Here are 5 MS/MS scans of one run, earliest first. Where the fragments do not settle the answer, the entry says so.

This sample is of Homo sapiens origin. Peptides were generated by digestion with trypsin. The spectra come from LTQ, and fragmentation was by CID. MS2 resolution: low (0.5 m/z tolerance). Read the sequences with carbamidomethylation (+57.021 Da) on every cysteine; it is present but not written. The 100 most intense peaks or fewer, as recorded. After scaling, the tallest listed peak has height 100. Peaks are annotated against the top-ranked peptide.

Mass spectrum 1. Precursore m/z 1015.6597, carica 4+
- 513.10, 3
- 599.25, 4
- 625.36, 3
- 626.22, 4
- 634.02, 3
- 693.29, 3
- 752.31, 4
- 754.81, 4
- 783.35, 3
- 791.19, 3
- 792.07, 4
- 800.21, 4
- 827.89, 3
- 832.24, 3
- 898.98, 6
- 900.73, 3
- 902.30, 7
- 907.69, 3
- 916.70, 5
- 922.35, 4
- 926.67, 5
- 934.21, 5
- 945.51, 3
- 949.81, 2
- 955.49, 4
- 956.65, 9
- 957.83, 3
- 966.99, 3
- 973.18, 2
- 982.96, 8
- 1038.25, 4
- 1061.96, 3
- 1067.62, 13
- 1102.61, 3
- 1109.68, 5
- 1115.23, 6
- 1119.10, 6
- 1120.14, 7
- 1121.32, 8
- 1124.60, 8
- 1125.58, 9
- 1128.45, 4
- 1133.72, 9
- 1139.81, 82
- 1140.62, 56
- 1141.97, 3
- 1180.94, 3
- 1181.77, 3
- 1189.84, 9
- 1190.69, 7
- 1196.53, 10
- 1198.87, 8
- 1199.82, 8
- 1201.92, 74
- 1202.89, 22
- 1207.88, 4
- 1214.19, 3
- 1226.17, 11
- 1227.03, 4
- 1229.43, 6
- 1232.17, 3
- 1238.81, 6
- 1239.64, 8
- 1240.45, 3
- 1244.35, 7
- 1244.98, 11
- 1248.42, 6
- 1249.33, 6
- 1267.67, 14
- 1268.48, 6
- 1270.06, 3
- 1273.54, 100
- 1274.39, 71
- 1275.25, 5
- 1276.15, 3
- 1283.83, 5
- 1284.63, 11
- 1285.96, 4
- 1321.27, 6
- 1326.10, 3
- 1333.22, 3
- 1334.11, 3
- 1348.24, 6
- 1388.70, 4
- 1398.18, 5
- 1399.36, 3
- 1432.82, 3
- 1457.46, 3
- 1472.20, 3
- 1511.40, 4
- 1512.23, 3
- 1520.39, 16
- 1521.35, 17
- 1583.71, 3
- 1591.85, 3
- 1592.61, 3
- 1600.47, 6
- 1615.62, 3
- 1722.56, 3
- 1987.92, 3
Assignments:
y6	752.31
y8 +GF	956.65
y10 +PA	1124.60
y11 +C	1284.63
y19²⁺	1198.87
y22²⁺ +Q[Deamidated]AV	1348.24
y24²⁺ +FT	1472.20
y25²⁺ +P	1520.39
y26³⁺ +C	1067.62
y28³⁺ +GC	1139.81
y29³⁺ +W	1201.92
y31³⁺ +GA	1244.98
y32³⁺ +S	1273.54
b23²⁺	1388.70
b6-H2O	625.36
y19-H2O²⁺ or y19-NH3²⁺	1189.84
y11-NH3 or y32-H2O³⁺	1267.67
y8 13C	957.83
Plausible peptides:
1. LQSGAWGCCPFTQ[Deamidated]AVCCEDHIHCCPAGFTCDTQK (very weak, 25%)
2. LQSGAWGCCPFTQAVCCEDHIHCCPAGFTCDTQK via the M+1 peak (very weak, 10%)
3. LQSGAWGCCPFTQAVCCEDHIHCCPAGFTCDTQ[Deamidated]K (very weak, 10%)

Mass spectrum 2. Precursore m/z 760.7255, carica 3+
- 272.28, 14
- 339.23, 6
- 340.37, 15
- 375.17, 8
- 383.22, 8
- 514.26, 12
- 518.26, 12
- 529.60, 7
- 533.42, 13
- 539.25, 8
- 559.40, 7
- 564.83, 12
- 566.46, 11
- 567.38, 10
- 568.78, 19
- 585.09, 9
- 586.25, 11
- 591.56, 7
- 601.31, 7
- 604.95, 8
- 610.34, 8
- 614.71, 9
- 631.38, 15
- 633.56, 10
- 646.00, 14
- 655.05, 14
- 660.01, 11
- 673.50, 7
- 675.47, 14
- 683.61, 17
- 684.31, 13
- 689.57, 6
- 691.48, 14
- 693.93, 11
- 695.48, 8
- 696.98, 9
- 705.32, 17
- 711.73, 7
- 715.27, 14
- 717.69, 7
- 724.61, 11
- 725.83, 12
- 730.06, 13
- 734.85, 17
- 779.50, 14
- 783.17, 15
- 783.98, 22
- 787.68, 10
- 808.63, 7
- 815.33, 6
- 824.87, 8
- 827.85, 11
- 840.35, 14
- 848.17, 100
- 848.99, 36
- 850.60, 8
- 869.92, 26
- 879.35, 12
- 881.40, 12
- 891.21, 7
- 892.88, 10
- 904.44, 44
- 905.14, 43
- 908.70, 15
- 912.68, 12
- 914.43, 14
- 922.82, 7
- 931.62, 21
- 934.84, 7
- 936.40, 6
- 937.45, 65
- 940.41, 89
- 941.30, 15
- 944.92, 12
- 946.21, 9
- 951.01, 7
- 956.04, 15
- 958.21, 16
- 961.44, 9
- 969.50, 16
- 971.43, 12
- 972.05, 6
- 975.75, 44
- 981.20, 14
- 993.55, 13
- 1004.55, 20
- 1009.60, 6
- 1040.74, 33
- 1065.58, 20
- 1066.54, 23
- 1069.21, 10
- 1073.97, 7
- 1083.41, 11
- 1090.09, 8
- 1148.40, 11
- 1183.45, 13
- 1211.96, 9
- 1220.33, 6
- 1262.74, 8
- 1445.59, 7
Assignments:
y9	1065.58
y9²⁺	533.42
y12²⁺ +ATA	655.05
y13²⁺ +G	683.61
y16²⁺ +EAE	848.17
y17²⁺ +I	904.44
y18²⁺ +A	940.41
y19²⁺ +E	1004.55
y20³⁺ +A	693.93
y21³⁺ +A	717.69
b3 +EAA	272.28
b6 +EAI	585.09
b9 +EAE	914.43
b10 +G	971.43
b17²⁺	827.85
b20²⁺ +LLH	1009.60
y11-H2O²⁺	610.34
b4-H2O	383.22
Plausible peptides:
1. EAAEAIEAEGATAPLTELLHSR via the M+1 peak (strong, 90%)

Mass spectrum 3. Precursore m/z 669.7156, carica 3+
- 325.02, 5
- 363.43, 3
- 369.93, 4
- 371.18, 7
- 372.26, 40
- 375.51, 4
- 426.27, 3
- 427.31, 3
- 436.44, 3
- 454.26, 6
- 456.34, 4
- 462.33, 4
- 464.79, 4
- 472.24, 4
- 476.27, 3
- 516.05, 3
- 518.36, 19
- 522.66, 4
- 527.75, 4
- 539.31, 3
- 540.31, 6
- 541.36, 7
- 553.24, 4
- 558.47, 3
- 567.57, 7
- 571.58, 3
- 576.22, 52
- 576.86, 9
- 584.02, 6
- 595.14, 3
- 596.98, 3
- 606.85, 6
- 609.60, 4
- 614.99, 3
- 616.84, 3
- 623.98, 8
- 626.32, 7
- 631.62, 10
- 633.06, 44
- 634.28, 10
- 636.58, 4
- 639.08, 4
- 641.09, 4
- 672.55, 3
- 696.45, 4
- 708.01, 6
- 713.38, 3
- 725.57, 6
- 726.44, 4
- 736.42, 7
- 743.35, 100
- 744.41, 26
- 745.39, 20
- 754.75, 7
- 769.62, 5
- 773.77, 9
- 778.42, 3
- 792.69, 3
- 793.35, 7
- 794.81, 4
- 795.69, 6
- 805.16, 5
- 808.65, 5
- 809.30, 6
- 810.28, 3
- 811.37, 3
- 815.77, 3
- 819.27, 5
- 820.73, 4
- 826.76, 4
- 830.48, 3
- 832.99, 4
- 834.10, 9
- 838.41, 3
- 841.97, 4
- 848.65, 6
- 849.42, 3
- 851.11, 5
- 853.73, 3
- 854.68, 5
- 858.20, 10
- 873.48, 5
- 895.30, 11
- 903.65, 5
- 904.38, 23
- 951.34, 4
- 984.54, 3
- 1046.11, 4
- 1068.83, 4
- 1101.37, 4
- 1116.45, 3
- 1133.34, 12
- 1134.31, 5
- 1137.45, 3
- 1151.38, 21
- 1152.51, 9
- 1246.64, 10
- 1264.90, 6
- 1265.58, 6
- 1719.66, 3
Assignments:
y8²⁺	518.36
y10²⁺ or b6	631.62
Plausible peptides:
1. GFVDLVIKVYFKDTHPK via the M+1 peak (weak, 50%)

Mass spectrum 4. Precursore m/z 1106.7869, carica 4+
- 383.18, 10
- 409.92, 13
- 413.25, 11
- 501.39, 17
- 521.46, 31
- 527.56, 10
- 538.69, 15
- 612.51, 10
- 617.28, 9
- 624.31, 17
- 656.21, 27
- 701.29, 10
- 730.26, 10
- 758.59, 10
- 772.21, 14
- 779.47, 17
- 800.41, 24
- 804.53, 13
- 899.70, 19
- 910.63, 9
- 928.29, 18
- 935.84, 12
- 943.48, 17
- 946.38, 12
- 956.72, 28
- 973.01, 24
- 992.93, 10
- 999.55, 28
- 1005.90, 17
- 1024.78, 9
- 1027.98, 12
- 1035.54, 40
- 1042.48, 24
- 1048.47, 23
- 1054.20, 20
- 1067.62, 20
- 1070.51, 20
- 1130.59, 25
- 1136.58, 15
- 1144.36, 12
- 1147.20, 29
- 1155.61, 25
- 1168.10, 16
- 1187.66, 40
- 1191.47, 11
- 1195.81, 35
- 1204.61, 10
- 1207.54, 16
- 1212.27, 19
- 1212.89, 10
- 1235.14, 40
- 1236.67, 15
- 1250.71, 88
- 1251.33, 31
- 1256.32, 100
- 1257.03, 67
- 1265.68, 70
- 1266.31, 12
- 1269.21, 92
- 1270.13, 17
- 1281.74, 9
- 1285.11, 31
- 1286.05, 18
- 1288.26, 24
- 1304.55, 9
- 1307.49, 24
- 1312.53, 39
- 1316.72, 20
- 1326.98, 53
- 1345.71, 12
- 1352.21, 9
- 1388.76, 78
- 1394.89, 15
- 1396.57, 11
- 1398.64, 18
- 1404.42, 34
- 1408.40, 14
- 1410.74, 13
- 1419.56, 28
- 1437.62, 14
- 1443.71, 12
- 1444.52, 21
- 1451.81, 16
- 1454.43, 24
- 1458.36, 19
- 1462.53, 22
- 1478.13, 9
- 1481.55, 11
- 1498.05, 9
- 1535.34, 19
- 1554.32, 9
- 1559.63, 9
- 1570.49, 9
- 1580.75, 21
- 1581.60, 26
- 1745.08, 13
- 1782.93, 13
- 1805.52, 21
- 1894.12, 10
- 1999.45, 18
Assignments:
y5	521.46
y7²⁺ +PF	383.18
y9 +SF	999.55
y10 +H	1136.58
y12 +DF	1398.64
y21²⁺	1155.61
y22²⁺ +N	1212.89
y23²⁺ +L	1269.21
y24²⁺ +S	1312.53
b5	656.21
b22²⁺	1257.03
b28²⁺	1570.49
y11-H2O	1265.68
b12-H2O	1437.62
b26-H2O²⁺	1454.43
Plausible peptides:
1. LQWDIPGECQEVIETSLNTANLLANDVDFHSFPFVAFGK via the M+2 peak (weak, 45%)
2. LQWDIPGECQEVIETSLN[Deamidated]TANLLANDVDFHSFPFVAFGK via the M+1 peak (very weak, 20%)
3. LQWDIPGECQEVIETSLNTANLLAN[Deamidated]DVDFHSFPFVAFGK via the M+1 peak (very weak, 10%)
4. LQWDIPGECQEVIETSLNTAN[Deamidated]LLANDVDFHSFPFVAFGK via the M+1 peak (very weak, 5%)
Either deamidation, or the instrument picked a heavier isotope.

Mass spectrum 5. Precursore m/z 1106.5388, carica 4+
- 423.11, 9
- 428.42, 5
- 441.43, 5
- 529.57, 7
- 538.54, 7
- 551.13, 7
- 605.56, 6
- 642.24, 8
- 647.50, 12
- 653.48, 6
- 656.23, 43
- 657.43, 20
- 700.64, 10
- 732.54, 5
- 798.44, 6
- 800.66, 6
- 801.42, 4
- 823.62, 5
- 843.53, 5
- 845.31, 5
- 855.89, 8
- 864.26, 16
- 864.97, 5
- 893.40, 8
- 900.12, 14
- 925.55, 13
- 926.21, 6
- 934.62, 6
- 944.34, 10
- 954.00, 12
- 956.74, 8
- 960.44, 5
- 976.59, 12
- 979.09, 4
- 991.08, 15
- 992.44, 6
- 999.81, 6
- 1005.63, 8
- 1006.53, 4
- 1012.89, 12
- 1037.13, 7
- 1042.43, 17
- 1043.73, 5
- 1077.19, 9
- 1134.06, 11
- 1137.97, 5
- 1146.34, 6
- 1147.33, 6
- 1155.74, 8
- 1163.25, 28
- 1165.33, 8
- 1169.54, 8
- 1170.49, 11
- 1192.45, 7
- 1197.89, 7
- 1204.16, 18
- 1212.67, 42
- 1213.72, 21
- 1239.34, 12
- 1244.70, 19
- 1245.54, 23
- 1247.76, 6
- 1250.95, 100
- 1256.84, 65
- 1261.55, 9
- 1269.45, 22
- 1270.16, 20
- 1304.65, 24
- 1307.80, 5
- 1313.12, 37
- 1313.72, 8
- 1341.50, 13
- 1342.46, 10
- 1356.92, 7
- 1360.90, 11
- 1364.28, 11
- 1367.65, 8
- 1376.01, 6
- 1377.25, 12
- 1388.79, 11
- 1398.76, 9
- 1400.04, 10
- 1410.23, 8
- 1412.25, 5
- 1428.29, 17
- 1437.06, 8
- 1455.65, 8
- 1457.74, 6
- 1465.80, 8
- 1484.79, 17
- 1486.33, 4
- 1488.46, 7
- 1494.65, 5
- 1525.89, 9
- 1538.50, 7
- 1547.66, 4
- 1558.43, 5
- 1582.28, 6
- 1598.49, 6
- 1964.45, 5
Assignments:
y12	1398.76
y22²⁺	1212.67
y23²⁺ +L	1269.45
y26²⁺ +ETS	1428.29
y27²⁺ +I	1484.79
b3 +LQW	428.42
b5 +DI	656.23
b12	1455.65
y22-H2O²⁺	1204.16
b20-H2O²⁺	1134.06
b22-H2O²⁺	1247.76
y16²⁺ or b15²⁺	900.12
b22²⁺ or y34³⁺	1256.84
y24²⁺ or b23²⁺	1313.12
b5 13C	657.43
Plausible peptides:
1. LQWDIPGECQEVIETSLNTANLLAN[Deamidated]DVDFHSFPFVAFGK (weak, 55%)
2. LQWDIPGECQEVIETSLN[Deamidated]TANLLANDVDFHSFPFVAFGK (very weak, 20%)
3. LQWDIPGECQEVIETSLNTAN[Deamidated]LLANDVDFHSFPFVAFGK (very weak, 10%)
Too few site-determining ions to place the modification firmly.